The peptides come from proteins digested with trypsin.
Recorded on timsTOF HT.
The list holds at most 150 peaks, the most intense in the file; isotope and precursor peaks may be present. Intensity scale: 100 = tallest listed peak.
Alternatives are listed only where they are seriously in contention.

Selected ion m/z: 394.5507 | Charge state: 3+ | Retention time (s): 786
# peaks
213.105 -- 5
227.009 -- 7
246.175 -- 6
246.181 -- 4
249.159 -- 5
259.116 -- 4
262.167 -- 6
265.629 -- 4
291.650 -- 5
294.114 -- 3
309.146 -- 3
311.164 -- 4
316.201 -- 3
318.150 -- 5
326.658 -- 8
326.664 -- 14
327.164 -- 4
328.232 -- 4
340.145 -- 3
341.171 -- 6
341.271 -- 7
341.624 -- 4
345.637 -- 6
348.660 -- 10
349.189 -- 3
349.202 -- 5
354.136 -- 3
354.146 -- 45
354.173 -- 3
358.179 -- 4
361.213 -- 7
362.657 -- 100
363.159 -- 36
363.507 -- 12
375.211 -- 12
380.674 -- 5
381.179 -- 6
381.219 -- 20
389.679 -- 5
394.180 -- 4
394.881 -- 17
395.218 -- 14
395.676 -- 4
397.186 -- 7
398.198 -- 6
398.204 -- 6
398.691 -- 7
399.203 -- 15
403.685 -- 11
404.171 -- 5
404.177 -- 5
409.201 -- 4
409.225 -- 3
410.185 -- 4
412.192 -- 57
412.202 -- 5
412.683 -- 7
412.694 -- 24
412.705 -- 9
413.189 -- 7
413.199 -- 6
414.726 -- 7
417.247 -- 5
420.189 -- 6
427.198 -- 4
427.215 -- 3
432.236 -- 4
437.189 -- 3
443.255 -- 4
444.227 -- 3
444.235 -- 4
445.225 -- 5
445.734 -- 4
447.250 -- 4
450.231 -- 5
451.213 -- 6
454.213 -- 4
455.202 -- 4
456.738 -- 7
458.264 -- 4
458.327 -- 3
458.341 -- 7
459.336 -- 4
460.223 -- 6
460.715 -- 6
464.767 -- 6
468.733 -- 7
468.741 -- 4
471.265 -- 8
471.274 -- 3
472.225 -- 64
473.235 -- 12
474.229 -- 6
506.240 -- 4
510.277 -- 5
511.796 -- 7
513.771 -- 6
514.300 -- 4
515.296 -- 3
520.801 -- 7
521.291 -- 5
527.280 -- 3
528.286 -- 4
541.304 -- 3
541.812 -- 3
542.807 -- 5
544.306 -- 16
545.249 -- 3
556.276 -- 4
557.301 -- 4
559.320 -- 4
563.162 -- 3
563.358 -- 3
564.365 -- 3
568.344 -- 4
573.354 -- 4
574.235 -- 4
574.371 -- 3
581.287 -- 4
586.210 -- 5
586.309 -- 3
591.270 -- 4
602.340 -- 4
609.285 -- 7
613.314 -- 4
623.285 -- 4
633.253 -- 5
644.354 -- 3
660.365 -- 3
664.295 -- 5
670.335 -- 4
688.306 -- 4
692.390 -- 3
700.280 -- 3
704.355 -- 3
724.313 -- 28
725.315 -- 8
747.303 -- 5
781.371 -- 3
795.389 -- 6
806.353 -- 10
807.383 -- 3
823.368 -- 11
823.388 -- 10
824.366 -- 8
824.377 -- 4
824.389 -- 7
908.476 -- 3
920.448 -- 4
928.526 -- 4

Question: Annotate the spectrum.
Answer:
mz,ion
246.18,y2
354.15,b6-NH3 2+
358.18,b3
362.66,b6 2+
363.16,b6 2+ isotope
403.69,b7-NH3 2+
412.19,b7 2+
412.69,b7 2+ isotope
413.20,b7 2+ 2nd isotope
444.23,a4
447.25,y8-H2O 2+
454.21,b4-H2O
455.20,b4-NH3
458.34,y4
460.22,b8-NH3 2+
468.73,b8 2+
472.23,b4
573.35,y5
581.29,a5
591.27,b5-H2O
609.29,b5
724.31,b6
725.32,b6 isotope
795.39,a7
806.35,b7-NH3
823.39,b7
824.39,b7 isotope

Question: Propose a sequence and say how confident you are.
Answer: NRSNHDVIVK
Assignment confidence: 98%
Close rivals: -

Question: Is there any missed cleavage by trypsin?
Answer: Uncut after R2; total 1.

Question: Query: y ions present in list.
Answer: y2, y4 and y5.

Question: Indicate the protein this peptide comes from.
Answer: Helicase ATP-binding domain-containing protein (NEF87_001046, A0ABY6HQD2), residues 50 to 59.

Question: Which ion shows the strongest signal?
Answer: Peak at m/z 362.657, assigned b6 2+: the first 6 residues (NRSNHD), charge 2+.